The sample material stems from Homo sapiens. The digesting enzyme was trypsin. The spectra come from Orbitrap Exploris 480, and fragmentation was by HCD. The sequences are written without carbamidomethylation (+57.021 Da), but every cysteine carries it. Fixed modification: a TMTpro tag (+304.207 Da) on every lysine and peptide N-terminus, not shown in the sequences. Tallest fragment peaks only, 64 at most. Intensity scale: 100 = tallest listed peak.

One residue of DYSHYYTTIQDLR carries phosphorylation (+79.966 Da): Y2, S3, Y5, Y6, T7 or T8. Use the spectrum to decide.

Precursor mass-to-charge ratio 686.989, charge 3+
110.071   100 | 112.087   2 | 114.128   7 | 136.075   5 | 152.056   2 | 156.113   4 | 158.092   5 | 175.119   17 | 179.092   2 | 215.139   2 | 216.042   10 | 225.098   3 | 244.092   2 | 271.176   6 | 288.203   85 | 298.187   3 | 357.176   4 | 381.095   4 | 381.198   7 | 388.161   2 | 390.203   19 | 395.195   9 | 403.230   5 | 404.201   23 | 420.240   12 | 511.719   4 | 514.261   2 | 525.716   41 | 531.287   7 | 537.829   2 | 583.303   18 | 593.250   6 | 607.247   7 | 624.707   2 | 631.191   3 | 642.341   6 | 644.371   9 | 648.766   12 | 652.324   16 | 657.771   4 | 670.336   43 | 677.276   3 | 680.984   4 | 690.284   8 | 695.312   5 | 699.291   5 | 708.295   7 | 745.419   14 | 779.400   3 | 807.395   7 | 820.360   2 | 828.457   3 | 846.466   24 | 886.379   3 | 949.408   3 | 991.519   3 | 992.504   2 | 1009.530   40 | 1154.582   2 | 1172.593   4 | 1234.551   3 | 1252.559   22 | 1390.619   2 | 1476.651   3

Take b5++ at 525.716 and y8+ at 1009.530: this evidence fits Y5 and not Y6. Y5 accounts for b4++ at 404.201, b3+ at 670.336 and y9+ at 1252.559, which S3 cannot do. Ion(s) b5++ at 525.716, y7+ at 846.466 and y8+ at 1009.530: match for Y5, no match for T7. DYSHY(ph)YTTIQDLR, modified at Y5.

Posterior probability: 0.99
Annotated peaks: [(110.071, "immonium H"), (112.087, "immonium R-NH3"), (136.075, "immonium Y"), (158.092, "y1-NH3+"), (175.119, "y1+"), (215.139, "internal-TI"), (216.042, "immonium Y(ph)"), (225.098, "internal-SH"), (244.092, "internal-QD"), (271.176, "y2-NH3+"), (288.203, "y2+"), (357.176, "internal-IQD"), (381.095, "internal-HY(ph)"), (388.161, "internal-YSH"), (395.195, "b4-H2O++"), (403.230, "y3+"), (404.201, "b4++"), (420.240, "b1+"), (514.261, "y4-NH3+"), (525.716, "b5++"), (531.287, "y4+"), (583.303, "b2+"), (607.247, "b6++"), (631.191, "internal-YSHY(ph)"), (642.341, "a3+"), (644.371, "y5+"), (648.766, "b7-H2O++"), (652.324, "b3-H2O+"), (657.771, "b7++"), (670.336, "b3+"), (680.984, "precursor-H2O+++"), (695.312, "y10++"), (699.291, "b8-H2O++"), (708.295, "b8++"), (745.419, "y6+"), (779.400, "a4+"), (807.395, "b4+"), (820.360, "y12++"), (828.457, "y7-H2O+"), (846.466, "y7+"), (886.379, "b11++"), (991.519, "y8-H2O+"), (992.504, "y8-NH3+"), (1009.530, "y8+"), (1234.551, "y9-H2O+"), (1252.559, "y9+"), (1476.651, "y11+")]